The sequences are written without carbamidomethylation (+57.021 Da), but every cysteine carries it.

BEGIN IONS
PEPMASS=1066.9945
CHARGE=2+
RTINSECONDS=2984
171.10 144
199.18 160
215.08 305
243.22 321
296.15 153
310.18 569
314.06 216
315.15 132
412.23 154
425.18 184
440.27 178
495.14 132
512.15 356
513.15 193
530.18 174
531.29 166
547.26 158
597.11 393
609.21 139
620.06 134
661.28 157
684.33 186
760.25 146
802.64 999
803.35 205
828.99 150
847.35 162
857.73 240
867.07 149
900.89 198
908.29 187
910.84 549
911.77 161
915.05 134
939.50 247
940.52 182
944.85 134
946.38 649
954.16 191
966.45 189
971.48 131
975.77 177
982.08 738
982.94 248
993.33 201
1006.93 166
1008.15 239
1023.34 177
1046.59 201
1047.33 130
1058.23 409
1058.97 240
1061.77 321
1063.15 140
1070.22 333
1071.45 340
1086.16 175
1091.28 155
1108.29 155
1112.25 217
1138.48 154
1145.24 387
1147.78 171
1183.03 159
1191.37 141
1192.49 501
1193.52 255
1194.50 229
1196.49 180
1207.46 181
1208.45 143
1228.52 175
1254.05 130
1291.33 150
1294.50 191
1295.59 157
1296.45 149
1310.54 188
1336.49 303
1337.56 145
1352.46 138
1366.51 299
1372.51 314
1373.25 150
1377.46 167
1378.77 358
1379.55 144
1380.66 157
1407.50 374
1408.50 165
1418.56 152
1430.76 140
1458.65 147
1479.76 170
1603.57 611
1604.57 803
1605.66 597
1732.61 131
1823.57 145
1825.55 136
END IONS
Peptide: EIASEPVAEHYFYTADYK - almost certain, 99%
PTMs: none
Chemical formula: C99H137N21O32
Theoretical neutral mass: 2131.9739 Da
Species: Sus scrofa
Neutral mass: 2131.974 Da
Residues the ladder does not order: E1-I2, P6-V7, Y11-F12, T14-A15, Y17-K18
Peak labels: 215.08: a2, 243.22: b2, 296.15: b3-H2O, 310.18: y2, 314.06: b3, 425.18: y3, 512.15: b5-H2O, 530.18: b5, 597.11: y5, 609.21: b6-H2O, 760.25: y6, 802.64: y13++, 867.07: y14++, 908.29: b9-H2O, 910.84: y15++, 946.38: y16++, 1058.23: precursor-H2O++, 1070.22: y8, 1207.46: y9, 1336.49: y10, 1337.56: y10 iso1, 1407.50: y11, 1408.50: y11 iso1, 1603.57: y13, 1732.61: y14, 1823.57: b16

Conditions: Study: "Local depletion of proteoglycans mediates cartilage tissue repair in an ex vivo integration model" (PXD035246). The material is from Sus scrofa domesticus. Sample conditions: material: articular cartilage explant; medium: SILAC DMEM with 10% dialyzed FBS, heavy arginine and lysine. Enzyme used for proteolysis: trypsin. Data were collected with HCD fragmentation on Orbitrap Fusion Lumos. Expect fragment mass errors of up to 0.5 m/z.